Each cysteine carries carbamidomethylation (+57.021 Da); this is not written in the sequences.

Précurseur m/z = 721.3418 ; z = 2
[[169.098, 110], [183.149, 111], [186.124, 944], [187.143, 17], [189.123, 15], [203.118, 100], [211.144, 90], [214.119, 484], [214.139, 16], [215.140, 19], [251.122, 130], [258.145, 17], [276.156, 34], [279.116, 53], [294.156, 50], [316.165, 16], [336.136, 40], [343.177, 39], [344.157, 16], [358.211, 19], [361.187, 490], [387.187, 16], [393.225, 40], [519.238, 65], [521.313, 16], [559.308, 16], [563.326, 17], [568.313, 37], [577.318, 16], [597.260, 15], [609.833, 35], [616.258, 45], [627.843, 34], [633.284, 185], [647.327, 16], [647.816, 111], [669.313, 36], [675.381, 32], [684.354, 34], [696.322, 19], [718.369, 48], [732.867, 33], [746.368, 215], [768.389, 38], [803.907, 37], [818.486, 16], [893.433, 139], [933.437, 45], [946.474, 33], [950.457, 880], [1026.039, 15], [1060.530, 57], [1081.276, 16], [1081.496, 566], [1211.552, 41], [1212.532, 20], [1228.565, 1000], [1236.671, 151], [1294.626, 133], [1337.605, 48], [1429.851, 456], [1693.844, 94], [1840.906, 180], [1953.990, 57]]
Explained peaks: y2 at 276.156 | y4 at 519.238 | y5 at 633.284 | y6 at 746.368 | y7 at 893.433 | y8 at 950.457 | y9 at 1081.496 | y10 at 1228.565 | b2 at 214.119 | b3 at 361.187 | b6 at 696.322 | y2-H2O at 258.145 | y3-H2O at 387.187 | y5-NH3 at 616.258 | y8-NH3 at 933.437 | b3-H2O at 343.177 | b3-NH3 at 344.157 | a2 at 186.124 | internal FM-CO at 251.122 | internal FM at 279.116 | internal FMG at 336.136
Suggested sequence: NVFMGFLNNEEK
Conf.: firm
Elemental formula: C64H96N16O20S; Precursor mass error: -1.2 ppm; Bond coverage: 8 of 11; From protein: long-chain-fatty-acid--CoA ligase (NEMVEDRAFT_v1g231022, A7SW65); Protein positions: 384-395; Protein's organism: Nematostella vectensis; Order not shown by the fragments: N1-V2, N9-E10, E11-K12

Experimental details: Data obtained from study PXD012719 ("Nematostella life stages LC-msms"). Species of origin: Nematostella vectensis. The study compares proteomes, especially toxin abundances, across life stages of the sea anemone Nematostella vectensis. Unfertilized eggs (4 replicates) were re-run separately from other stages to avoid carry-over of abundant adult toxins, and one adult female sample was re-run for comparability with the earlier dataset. Protease used: trypsin. Source instrument: Q Exactive. Note that fragments of known charge are reported as if singly charged.